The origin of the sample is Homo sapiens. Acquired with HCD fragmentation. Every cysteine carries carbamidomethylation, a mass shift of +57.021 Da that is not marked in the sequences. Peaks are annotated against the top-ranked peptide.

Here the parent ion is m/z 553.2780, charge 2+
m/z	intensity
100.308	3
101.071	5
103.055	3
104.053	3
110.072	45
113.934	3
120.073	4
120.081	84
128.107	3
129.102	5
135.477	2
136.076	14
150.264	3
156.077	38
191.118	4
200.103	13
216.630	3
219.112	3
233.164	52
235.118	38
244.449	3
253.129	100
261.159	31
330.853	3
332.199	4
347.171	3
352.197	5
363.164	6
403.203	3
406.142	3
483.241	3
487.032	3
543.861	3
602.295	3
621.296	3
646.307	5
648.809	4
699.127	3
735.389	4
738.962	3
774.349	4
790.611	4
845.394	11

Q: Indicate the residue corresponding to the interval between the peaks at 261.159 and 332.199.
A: That is a gap of 71.040, so it matches alanine (A) (residue mass 71.037).

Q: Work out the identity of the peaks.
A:
ion	m/z
y1	156.08
y2	253.13
y3	352.20
y4	483.24
y5	646.31
y6	774.35
y7	845.39
b2	261.16
b3	332.20
y2-H2O	235.12
a2	233.16
internal FA-CO	191.12
internal AQ	200.10
internal FA	219.11
internal FAQ	347.17
internal AQY	363.16
imm(Q)	101.07
imm(M)	104.05
imm(H)	110.07
imm(F)	120.08
imm(Y)	136.08

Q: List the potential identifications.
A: IFAQYMVPH
Confidence in the match: 0.99

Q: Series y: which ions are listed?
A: y1, y2, y3, y4, y5, y6 and y7.

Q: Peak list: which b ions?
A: b2 and b3.

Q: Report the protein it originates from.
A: Sister chromatid cohesion protein PDS5 homolog B (PDS5B, Q9NTI5), residues 458 to 466.

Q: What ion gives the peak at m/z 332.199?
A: m/z 332.199 corresponds to b3, i.e. the first 3 residues (IFA), charge 1+.